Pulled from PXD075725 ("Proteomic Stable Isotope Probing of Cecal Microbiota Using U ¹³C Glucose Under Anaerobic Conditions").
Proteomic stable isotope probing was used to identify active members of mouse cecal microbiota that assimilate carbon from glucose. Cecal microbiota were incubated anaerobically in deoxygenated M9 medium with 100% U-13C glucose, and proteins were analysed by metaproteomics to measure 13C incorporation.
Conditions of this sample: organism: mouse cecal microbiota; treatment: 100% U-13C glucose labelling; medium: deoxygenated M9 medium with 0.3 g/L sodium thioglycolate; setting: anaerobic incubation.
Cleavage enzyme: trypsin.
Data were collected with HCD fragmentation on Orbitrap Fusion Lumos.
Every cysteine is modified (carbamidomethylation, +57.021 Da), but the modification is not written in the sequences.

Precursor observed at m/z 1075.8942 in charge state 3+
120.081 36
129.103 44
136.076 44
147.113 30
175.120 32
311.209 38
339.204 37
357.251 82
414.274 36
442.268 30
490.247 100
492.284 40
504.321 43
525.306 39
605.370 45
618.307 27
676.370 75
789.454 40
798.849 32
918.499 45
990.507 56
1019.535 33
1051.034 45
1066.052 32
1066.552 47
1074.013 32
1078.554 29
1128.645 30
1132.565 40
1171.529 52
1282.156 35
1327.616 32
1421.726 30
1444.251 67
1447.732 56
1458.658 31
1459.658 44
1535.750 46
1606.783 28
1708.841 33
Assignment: IGPAPNISLVYPATCKPEDVIAAQNFNAVR
Match confidence: 0.60
Alternative assignments: n/a
Observed mass: 3224.661 Da
What each peak is: immonium F 120.08 | immonium Y 136.08 | y1+ 175.12 | a4+ 311.21 | b4+ 339.20 | internal-PNISL 525.31 | y9+ 990.51 | y19++ 1051.03 | y20++ 1132.57 | y23++ 1282.16 | y26++ 1444.25
Likely interfering peptide: VATGLTADCTQLEIGDFPLK, 2+, precursor 1075.05. Ions: y1+ 147.11 | y3+ 357.25 | b5+ 442.27 | y4+ 504.32 | y6+ 676.37 | y7+ 789.45 | y8+ 918.50 | y13+ 1535.75 | y14+ 1606.78